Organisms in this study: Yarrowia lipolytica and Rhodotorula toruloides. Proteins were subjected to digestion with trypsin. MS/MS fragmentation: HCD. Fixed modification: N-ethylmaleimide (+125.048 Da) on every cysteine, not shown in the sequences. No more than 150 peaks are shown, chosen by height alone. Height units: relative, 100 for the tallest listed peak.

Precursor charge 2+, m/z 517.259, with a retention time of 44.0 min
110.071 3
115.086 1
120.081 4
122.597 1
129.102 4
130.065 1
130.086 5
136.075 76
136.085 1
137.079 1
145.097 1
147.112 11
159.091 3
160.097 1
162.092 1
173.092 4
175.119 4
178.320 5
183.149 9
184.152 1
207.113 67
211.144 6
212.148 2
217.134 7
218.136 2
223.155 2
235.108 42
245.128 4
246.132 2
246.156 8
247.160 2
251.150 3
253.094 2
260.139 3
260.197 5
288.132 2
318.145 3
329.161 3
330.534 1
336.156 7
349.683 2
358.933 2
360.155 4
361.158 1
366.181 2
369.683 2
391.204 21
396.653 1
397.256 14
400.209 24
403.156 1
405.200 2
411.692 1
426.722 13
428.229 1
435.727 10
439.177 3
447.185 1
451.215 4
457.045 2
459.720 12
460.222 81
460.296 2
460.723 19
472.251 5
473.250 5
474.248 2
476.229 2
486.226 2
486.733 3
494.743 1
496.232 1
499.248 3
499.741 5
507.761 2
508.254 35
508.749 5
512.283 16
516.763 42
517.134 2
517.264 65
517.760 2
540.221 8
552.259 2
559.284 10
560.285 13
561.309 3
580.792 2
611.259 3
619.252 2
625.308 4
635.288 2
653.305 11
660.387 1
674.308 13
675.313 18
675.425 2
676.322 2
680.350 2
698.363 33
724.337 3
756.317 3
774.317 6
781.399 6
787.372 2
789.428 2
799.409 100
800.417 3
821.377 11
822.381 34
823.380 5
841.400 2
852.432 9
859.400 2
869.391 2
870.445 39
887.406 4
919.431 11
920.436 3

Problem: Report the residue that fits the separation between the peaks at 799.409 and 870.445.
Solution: The residue mass of alanine (A) is 71.037, which matches the gap of 71.036.

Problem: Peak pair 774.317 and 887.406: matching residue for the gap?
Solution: The observed gap, 113.089, agrees with the residue mass of leucine or isoleucine (L/I), 113.084.

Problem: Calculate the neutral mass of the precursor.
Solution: In daltons, 1032.503, from (m/z − 1.00728) × 2.

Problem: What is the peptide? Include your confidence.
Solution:
1. YATWDHIK (prob. 99%)

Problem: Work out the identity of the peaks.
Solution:
mz,ion
147.112,y1
260.197,y2
397.256,y3
512.283,y4
698.363,y5
349.683,y5 2+
799.409,y6
400.209,y6 2+
870.445,y7
435.727,y7 2+
235.108,b2
336.156,b3
774.317,b6
887.406,b7
129.102,y1-H2O
130.086,y1-NH3
680.350,y5-H2O
781.399,y6-H2O
391.204,y6-H2O 2+
852.432,y7-H2O
426.722,y7-H2O 2+
318.145,b3-H2O
619.252,b5-H2O
756.317,b6-H2O
869.391,b7-H2O
207.113,a2
508.254,parent-H2O 2+
508.749,parent-NH3 2+
145.097,int AT-CO
173.092,int AT
223.155,int HI-CO
251.150,int HI
253.094,int DH
260.139,int TW-CO
288.132,int TW
366.181,int DHI
540.221,int TWDH
552.259,int WDHI
110.071,immonium H
136.075,immonium Y
159.091,immonium W
137.079,immonium Y isotope
800.417,y6 isotope

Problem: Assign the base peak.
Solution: That's y6 at m/z 799.409, in other words the last 6 residues (TWDHIK), charge 1+.

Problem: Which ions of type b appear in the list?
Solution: b2, b3, b6 and b7.

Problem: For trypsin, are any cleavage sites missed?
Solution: None were missed.

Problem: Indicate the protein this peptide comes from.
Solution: Aminopeptidase (RHTO0S_03e05908g, A0A061AS54, Rhodotorula toruloides), residues 285 to 292; it is shared, with other genes numbering 2.